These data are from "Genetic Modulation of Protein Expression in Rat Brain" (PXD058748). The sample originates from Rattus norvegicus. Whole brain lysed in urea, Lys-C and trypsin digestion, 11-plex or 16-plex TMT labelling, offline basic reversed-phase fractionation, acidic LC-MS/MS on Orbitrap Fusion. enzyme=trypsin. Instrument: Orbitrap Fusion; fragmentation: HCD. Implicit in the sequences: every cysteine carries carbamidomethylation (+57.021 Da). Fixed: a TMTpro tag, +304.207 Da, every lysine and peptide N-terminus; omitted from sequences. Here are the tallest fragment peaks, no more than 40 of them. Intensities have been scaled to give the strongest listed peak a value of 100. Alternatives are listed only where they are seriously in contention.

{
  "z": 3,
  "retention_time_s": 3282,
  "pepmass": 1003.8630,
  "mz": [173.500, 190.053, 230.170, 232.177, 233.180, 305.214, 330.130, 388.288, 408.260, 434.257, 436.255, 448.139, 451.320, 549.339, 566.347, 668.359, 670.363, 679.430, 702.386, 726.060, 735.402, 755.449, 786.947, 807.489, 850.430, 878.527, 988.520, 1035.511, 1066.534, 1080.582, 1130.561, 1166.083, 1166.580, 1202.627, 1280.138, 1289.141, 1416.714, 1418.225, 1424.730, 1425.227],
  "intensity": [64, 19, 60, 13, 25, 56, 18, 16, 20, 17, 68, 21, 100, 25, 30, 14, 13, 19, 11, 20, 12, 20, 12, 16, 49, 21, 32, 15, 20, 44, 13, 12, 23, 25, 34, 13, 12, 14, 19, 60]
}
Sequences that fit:
  MLGEDGQVIRPSQESAEAGALDK | 99%
Modifications: only the fixed ones
Elemental formula: C115[13C]14H215N31[15N]4O44S
Mass error: -2.1 ppm
Share of listed intensity explained: 56%
Cleavages seen: 13 of 22
Observed mass: 3008.567 Da
Order not shown by the fragments: G6-Q7, V8-R10, P11-E17
Annotation: 305.21 tag ion; 408.26 a1; 436.26 b1; 451.32 y1; 549.34 b2; 566.35 y2; 679.43 y3; 702.39 b10++; 735.40 b4; 807.49 y5; 850.43 b5; 878.53 y6; 1035.51 b7; 1066.53 b17++; 1080.58 y18++; 1130.56 b19++; 1166.08 b20++; 1166.58 b20++ isotope; 1202.63 y20++; 1280.14 b22++